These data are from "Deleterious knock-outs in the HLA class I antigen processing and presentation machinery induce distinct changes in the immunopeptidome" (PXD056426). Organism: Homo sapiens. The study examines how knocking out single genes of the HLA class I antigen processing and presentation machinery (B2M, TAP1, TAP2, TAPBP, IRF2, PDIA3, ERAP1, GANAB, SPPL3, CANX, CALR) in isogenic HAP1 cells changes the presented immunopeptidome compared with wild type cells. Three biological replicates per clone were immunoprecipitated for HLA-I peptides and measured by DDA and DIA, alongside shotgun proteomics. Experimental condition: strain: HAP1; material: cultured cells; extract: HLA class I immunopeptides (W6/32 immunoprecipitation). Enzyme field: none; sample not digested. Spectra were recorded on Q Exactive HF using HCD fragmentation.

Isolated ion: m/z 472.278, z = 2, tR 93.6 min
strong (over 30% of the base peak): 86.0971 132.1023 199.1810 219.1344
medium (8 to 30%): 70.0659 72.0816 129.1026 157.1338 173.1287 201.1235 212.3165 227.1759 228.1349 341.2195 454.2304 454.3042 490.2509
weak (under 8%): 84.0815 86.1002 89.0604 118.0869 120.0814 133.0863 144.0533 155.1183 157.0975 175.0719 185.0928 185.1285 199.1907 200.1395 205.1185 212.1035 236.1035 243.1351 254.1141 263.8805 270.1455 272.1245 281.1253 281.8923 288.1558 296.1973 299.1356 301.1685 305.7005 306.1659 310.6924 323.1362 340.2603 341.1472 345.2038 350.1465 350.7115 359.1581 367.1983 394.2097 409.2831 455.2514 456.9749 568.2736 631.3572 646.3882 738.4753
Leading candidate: IIINPSSSL
Posterior probability: 99%
Could also be: none close
Chemical formula: C42H74N10O14 | Theoretical neutral mass: 942.5386 Da | Intensity explained: 65% | Taxon: Homo sapiens | Measured neutral mass: 942.541 Da
What each peak is:
* 132.10 = y(1)
* 219.13 = y(2)
* 306.17 = y(3)
* 490.25 = y(5)
* 227.18 = b(2)
* 340.26 = b(3)
* 454.30 = b(4)
* 201.12 = y(2)-H2O
* 288.16 = y(3)-H2O
* 199.18 = a(2)
* 157.10 = internal-PS-CO
* 175.07 = internal-SS
* 185.09 = internal-PS
* 200.14 = internal-IN-CO
* 212.10 = internal-NP
* 228.13 = internal-IN
* 254.11 = internal-PSS-H2O
* 272.12 = internal-PSS
* 281.13 = internal-NPS-H2O
* 299.14 = internal-NPS
* 341.22 = internal-IIN
* 359.16 = internal-PSSS
* 70.07 = Imm-P
* 86.10 = Imm-L/I